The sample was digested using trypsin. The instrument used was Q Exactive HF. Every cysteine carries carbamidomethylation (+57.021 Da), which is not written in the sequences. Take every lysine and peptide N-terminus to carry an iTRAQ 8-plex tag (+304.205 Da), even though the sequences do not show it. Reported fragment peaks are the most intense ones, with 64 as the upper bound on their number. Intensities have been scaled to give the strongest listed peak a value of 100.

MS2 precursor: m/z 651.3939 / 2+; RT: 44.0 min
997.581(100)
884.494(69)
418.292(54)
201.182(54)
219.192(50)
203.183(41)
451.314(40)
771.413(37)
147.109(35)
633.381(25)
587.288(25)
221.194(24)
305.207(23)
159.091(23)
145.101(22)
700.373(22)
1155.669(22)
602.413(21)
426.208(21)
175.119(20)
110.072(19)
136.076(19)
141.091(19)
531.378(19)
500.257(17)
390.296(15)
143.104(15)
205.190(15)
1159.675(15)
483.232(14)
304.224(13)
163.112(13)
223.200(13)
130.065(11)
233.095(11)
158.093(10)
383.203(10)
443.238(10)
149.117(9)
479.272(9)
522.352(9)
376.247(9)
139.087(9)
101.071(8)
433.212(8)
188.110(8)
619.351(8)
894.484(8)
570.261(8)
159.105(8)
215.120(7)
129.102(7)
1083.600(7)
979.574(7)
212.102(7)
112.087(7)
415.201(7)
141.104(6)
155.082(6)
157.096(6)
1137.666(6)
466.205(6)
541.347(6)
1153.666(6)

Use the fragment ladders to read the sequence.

Precursor (2+) at m/z 651.3939: neutral mass 1300.773 Da.

The y series goes from the C-terminus, and its starting value is water plus a proton (19.018):
y1 175.119: +156.101 = R
y? 443.238: +268.119 = a gap consistent with H + M
y? 500.257: +57.019 = G
y? 587.288: +87.031 = S
y? 700.373: +113.085 = L/I
y? 771.413: +71.040 = A
y? 884.494: +113.081 = L/I
Gap from the last y ion to MH+: 417.29 = L/I with the terminal +304.21

b ladder (N-terminus first), start = proton (1.007):
b1 418.292: +417.285 = L/I with the terminal +304.21
b2 531.378: +113.086 = L/I
b3 602.413: +71.035 = A

So far the sequence reads LLALSG[gap 268.119]R, with masses in place of the unread parts. Mass does not tell L from I, so L stands for either.

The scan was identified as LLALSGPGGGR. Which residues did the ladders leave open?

- PGGG: calculated 268.117, observed 268.119
Peptide mass: 1300.777 Da (calculated).

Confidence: 99%
Fragment assignments:
112.09: imm(R-NH3)
158.09: y1-NH3
175.12: y1
212.10: int. GPG
390.30: a1
418.29: b1
426.21: y5-NH3
443.24: y5
483.23: y6-NH3
500.26: y6
531.38: b2
570.26: y7-NH3
587.29: y7
602.41: b3
700.37: y8
771.41: y9
884.49: y10